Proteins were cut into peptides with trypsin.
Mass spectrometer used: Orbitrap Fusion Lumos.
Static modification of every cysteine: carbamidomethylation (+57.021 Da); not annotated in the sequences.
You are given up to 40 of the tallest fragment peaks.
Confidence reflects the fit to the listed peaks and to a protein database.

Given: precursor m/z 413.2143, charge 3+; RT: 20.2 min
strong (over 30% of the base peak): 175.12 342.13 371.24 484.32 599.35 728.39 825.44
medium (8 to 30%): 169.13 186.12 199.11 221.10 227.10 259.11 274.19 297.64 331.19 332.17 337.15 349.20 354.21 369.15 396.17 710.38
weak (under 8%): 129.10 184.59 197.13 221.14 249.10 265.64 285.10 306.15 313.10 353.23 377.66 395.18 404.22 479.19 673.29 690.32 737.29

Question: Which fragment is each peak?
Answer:
175.12: y1 +R
274.19: y2 +V
371.24: y3 +P
186.12: y3 2+
484.32: y4 +L
599.35: y5 +D
728.39: y6 +E
825.44: y7 +P
377.66: b6 2+
353.23: y3-H2O
354.21: y3-NH3
710.38: y6-H2O
404.22: y7-H2O 2+
259.11: b2-NH3
349.20: b3-CH4SO
395.18: b3-H2O
396.17: b3-NH3
690.32: b6-CH4SO
737.29: b6-NH3
369.15: b6-NH3 2+
169.13: int. PV-CO
197.13: int. PV
199.11: int. PE-CO
227.10: int. PE
285.10: int. M[+15.9949]H
342.13: int. PED
479.19: int. HPED

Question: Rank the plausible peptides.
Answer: KM[+15.9949]HPEDLPVR
Reliability: confident, 99%

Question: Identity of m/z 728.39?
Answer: m/z 728.39: y6, the last 6 residues (EDLPVR), charge 1+.

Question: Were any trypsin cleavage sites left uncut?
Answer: The sequence shows 1: after K1.

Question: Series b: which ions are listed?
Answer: b6.

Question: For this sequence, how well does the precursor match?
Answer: The error is -6.0 ppm relative to the theoretical m/z of 413.2168.